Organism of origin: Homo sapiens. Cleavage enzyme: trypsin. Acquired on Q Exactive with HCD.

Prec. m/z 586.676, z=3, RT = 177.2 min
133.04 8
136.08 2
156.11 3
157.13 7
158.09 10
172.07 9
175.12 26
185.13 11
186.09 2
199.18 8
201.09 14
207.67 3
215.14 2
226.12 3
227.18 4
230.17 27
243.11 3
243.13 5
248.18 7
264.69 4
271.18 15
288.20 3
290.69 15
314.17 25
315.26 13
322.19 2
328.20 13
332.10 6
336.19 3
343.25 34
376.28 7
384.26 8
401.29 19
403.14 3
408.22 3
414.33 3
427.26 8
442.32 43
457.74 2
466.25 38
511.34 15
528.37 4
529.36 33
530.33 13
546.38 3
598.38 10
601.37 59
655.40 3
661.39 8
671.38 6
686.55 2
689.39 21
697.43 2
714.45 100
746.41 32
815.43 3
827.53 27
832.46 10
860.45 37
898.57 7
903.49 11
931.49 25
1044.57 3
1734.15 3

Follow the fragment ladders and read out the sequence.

Precursor m/z 586.676, charge 3+, neutral mass 1757.006 Da.

From a start of water plus a proton (19.018), the y ions read from the C-terminal end:
y1 175.12: +156.10 = R
y2 288.20: +113.08 = L/I
y3 401.29: +113.09 = L/I
y4 530.33: +129.04 = E
y5 601.37: +71.04 = A
y6 714.45: +113.08 = L/I
y7 827.53: +113.08 = L/I
y8 898.57: +71.04 = A
Final y -> MH+: 859.44 = residues left unassigned

Reading from the N-terminal end, the b series starts at a proton (1.007):
b1 343.25: +342.24 = L/I with the terminal +229.16
b2 442.32: +99.07 = V
b3 529.36: +87.04 = S
b4 689.39: +160.03 = C(+57.02)
b5 746.41: +57.02 = G
b6 860.45: +114.04 = N
b7 931.49: +71.04 = A
b8 1044.57: +113.08 = L/I

The spectrum matches (tmt)-IVSC(cam)GNAIIAELLR, whose calculated mass is 1757.007 Da. The steps do not tell L from I, so the letters chosen there are not shown by the ladders.

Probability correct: 0.99
Ion assignments: y(6) = 714.45, y(5) = 601.37, b(2) = 442.32, b(6) = 860.45, b(1) = 343.25, b(3) = 529.36, b(5) = 746.41, y(7) = 827.53, cleaved tag = 230.17, y(1) = 175.12, b(7) = 931.49, internal IAE = 314.17, b(4) = 689.39, y(3) = 401.29, y(2)-NH3 = 271.18, b(3)-H2O = 511.34, internal AE = 201.09, a(1) = 315.26, y(4) = 530.33, a(7) = 903.49, internal AI = 185.13, y(1)-NH3 = 158.09, a(6) = 832.46, internal GN = 172.07, imm(C(cam)) = 133.04, internal IIAE = 427.26, y(3)-NH3 = 384.26, a(4) = 661.39, internal II-CO = 199.18, internal AI-CO = 157.13, y(8) = 898.57, b(4)-H2O = 671.38, internal C(cam)GN = 332.10, internal EL = 243.13, internal II = 227.18, y(2) = 288.20, a(2) = 414.33, internal GNA = 243.11, internal C(cam)GNA = 403.14, b(8) = 1044.57, internal EL-CO = 215.14, internal NA = 186.09, y(6)-NH3 = 697.43